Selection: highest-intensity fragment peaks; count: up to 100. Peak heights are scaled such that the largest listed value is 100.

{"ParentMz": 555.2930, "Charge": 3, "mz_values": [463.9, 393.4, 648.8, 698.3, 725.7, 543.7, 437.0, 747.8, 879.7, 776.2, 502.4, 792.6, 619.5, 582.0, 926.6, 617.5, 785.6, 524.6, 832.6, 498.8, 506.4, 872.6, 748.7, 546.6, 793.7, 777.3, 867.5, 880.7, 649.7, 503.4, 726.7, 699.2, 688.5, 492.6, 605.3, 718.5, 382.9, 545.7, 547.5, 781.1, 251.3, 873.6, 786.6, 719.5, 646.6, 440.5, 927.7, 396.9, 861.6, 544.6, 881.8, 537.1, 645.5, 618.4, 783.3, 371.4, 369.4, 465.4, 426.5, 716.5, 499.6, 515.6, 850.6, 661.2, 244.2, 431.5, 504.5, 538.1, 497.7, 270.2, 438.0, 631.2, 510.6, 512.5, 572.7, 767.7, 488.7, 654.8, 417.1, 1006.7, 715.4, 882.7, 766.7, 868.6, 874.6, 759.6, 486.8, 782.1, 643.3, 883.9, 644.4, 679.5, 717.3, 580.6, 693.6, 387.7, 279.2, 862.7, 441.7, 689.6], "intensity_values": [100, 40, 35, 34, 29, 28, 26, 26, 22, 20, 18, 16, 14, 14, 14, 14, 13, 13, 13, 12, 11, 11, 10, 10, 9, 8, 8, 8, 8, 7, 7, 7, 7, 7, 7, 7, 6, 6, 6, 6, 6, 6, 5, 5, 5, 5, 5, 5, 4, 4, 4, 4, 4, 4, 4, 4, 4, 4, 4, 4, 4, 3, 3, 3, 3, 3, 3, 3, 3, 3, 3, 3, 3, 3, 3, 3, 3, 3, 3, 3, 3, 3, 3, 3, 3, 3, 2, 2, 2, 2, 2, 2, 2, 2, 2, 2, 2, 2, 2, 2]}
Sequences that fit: {"ITEVHLVSPADPTER": 0.99}
Error: -0.3 ppm
Share of listed intensity explained: 34%
Cleavages seen: 9 of 14
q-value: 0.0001
Observed mass: 1662.857 Da
Stretches of unproven order: E3-H5, P12-R15
Identified fragments: 393.4 y7 2+ | 725.7 y13 2+ | 437.0 y8 2+ | 879.7 b8 | 776.2 y14 2+ | 502.4 y4 | 792.6 b7 | 582.0 b11 2+ | 617.5 y5 | 785.6 y7 | 524.6 b10 2+ | 872.6 y8 | 793.7 b7 isotope | 880.7 b8 isotope | 503.4 y4 isotope | 688.5 y6 | 873.6 y8 isotope | 786.6 y7 isotope | 618.4 y5 isotope | 580.6 b5 | 693.6 b6 | 689.6 y6 isotope

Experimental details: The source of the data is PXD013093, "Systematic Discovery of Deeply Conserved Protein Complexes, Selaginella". Derived from Selaginella moellendorffii. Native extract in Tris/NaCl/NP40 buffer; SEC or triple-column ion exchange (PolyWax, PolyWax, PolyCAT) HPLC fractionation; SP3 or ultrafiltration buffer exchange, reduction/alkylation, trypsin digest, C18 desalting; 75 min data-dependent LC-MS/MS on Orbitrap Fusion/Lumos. Conditions of this sample: run type: fraction series; material: green tissue; extract: native protein extract, size exclusion chromatography; fraction: SEC fraction 26. The digest was prepared with trypsin. Measurements were performed with Orbitrap Fusion Lumos as the instrument. Fragment tolerance: 0.5 m/z.